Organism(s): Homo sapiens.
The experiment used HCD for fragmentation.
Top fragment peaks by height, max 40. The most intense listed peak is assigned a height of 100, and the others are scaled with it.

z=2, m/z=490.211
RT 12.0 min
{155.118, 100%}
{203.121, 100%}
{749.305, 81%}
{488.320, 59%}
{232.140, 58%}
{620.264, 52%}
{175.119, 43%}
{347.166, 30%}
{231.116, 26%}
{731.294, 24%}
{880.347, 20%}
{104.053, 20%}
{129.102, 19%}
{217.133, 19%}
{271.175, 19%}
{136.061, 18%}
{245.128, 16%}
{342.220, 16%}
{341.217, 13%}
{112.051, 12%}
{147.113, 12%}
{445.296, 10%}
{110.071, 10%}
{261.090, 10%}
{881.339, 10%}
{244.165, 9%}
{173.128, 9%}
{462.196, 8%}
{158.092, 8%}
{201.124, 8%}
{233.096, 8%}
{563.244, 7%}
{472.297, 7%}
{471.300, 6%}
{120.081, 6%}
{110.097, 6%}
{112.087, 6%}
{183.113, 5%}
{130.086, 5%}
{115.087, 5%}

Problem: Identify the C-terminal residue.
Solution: Arginine, i.e. R.

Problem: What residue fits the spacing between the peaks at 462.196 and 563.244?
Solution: That is a gap of 101.048, so it matches threonine (T) (residue mass 101.048).

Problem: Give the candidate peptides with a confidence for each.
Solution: VMEGTDDGR (confidence 0.99)

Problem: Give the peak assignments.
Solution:
m/z 175.119: y1
m/z 232.140: y2
m/z 347.166: y3
m/z 462.196: y4
m/z 563.244: y5
m/z 620.264: y6
m/z 749.305: y7
m/z 880.347: y8
m/z 231.116: b2
m/z 158.092: y1-NH3
m/z 731.294: y7-H2O
m/z 203.121: a2
m/z 233.096: internal ME-CO
m/z 261.090: internal ME
m/z 104.053: imm(M)
m/z 112.087: imm(R-NH3)

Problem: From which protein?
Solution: Adipocyte plasma membrane-associated protein (APMAP, Q9HDC9), residues 230 to 238.

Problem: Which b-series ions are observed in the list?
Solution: b2.

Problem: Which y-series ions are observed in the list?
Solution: y1, y2, y3, y4, y5, y6, y7 and y8.